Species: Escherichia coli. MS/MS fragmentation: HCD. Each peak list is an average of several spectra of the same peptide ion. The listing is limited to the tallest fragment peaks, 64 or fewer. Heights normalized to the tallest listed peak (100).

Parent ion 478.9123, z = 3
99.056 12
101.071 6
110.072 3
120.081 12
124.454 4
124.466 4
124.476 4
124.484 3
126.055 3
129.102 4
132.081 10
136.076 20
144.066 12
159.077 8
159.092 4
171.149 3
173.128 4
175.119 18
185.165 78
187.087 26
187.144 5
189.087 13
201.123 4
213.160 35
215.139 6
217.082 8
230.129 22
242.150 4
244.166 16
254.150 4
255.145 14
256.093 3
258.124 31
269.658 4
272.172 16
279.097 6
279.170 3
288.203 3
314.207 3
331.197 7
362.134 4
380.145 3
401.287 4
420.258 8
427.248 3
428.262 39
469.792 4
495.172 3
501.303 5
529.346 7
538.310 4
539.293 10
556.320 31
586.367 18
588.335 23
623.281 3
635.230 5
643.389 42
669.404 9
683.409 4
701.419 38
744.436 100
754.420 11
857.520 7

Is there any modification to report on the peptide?
No, there is none to report.

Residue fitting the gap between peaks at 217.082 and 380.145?
Observed difference: 163.063. Matching residue: tyrosine (Y). Residue mass: 163.063.

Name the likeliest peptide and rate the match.
DTYDASLLQGVPR (almost certain)

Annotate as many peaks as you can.
mz,ion
101.071,Q immonium
136.076,Y immonium
175.119,y1
189.087,a2
217.082,b2
254.150,int(GVP)
255.145,y2-NH3
272.172,y2
314.207,int(SLL)
362.134,b3-H2O
380.145,b3
428.262,y4
495.172,b4
539.293,y5-NH3
556.320,y5
635.230,b6-H2O
669.404,y6

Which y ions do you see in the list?
y1, y2, y4, y5 and y6.